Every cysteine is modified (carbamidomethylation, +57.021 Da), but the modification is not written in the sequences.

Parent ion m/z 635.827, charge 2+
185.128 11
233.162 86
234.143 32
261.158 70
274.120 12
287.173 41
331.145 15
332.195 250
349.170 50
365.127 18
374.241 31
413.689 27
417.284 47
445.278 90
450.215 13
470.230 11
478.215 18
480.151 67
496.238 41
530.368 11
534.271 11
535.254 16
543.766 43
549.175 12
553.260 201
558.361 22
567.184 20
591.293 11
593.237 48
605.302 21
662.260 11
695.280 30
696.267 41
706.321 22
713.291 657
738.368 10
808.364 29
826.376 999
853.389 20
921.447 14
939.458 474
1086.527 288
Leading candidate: ALFIICGFDSK
Confidence in the match: firm, 99%
PTMs: only the fixed ones; Elemental formula: C59H91N13O16S; Share of listed intensity explained: 94%; Protein match: Gastric triacylglycerol lipase (LIPF, P07098); Position in protein: 258-268; Organism: Homo sapiens; Measured neutral mass: 1269.639 Da; Order not shown by the fragments: A1-L2, S10-K11
Peaks accounted for:
826.38  y7
713.29  y6
939.46  y8
1086.53  y9
332.20  b3
553.26  y5
445.28  b4
233.16  internal LF-CO
261.16  internal LF
480.15  internal CGFD
349.17  y3
417.28  a4
543.77  y9++
496.24  y4
696.27  y6-NH3
234.14  y2
374.24  internal LFI
695.28  y6-H2O
808.36  y7-H2O
413.69  y7++
558.36  b5
365.13  internal CGF
535.25  y5-H2O
921.45  y8-H2O
274.12  internal IC
470.23  y8++
185.13  b2
530.37  a5
534.27  internal FIIC
591.29  y10-H2O++

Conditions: organism=Homo sapiens. Sample details: material: esophagogastric junction tissue. Digestion: trypsin. Measurements were performed with autoflex as the instrument.